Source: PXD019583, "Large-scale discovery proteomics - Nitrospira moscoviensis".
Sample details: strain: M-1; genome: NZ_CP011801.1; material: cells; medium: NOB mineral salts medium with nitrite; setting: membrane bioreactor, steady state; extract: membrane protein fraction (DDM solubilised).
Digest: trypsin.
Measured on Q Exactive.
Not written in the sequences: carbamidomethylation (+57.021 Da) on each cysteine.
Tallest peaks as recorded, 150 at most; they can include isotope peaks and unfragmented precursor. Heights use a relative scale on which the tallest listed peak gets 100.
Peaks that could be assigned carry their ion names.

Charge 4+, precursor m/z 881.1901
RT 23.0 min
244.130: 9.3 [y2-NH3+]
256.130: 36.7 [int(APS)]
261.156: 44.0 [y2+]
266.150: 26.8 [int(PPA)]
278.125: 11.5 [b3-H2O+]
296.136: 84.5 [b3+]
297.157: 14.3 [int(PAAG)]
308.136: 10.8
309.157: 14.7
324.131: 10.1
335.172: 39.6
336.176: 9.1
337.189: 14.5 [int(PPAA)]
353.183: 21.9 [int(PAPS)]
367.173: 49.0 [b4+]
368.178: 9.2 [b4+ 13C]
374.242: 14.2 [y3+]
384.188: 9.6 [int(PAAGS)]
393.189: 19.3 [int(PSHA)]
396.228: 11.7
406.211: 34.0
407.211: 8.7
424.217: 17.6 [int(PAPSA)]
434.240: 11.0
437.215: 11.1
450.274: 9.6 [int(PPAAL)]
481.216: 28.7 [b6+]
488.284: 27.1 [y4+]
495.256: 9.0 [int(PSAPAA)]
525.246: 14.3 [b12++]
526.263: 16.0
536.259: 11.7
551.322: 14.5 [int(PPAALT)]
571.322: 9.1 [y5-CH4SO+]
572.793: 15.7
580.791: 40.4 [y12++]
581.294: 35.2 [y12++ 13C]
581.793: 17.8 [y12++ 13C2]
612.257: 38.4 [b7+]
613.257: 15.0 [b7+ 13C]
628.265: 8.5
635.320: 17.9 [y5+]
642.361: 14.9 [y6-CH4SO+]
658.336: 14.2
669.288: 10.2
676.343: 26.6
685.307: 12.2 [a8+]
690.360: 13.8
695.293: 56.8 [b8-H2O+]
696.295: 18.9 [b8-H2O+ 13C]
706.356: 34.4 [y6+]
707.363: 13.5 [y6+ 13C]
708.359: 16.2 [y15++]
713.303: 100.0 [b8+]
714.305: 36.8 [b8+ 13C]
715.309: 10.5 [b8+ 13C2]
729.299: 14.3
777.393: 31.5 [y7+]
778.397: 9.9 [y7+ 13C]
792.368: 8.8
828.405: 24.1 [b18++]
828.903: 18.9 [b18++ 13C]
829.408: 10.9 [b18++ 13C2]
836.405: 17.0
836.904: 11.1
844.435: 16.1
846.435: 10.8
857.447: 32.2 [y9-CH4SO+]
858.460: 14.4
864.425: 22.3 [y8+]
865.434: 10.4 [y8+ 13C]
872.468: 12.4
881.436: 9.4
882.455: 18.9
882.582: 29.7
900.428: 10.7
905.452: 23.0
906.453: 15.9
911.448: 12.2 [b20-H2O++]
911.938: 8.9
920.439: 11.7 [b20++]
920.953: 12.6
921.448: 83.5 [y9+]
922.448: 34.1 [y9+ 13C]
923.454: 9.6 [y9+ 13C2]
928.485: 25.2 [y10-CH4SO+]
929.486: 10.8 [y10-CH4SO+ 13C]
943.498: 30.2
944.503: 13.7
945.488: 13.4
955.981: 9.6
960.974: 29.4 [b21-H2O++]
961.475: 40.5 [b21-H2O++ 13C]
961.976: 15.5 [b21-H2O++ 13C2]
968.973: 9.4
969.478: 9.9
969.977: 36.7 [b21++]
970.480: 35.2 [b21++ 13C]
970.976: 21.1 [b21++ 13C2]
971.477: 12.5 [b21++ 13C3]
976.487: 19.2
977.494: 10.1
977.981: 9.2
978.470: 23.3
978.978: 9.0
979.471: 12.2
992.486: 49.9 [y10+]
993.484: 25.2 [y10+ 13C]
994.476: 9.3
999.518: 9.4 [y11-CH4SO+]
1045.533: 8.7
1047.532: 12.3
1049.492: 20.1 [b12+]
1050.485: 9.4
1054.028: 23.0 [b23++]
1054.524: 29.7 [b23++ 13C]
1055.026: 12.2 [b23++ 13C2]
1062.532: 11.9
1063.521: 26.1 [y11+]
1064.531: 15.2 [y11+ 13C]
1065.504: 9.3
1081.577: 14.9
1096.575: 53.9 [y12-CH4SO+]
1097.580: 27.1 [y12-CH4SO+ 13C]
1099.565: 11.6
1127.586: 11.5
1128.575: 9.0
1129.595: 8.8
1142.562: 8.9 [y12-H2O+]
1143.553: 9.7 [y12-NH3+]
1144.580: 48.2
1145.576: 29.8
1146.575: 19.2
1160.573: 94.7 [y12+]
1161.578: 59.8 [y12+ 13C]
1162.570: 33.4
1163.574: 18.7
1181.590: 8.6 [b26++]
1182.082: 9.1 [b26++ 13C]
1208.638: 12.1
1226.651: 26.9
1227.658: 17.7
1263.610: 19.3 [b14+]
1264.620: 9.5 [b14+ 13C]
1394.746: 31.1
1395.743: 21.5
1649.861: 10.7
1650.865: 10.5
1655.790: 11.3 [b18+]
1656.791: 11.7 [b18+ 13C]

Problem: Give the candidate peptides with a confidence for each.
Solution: SHAAGGMTPPAALTPSHAPSVPAPSAPAAGSAAM[Oxidation]NINK
ID confidence: near certain
Other contenders: none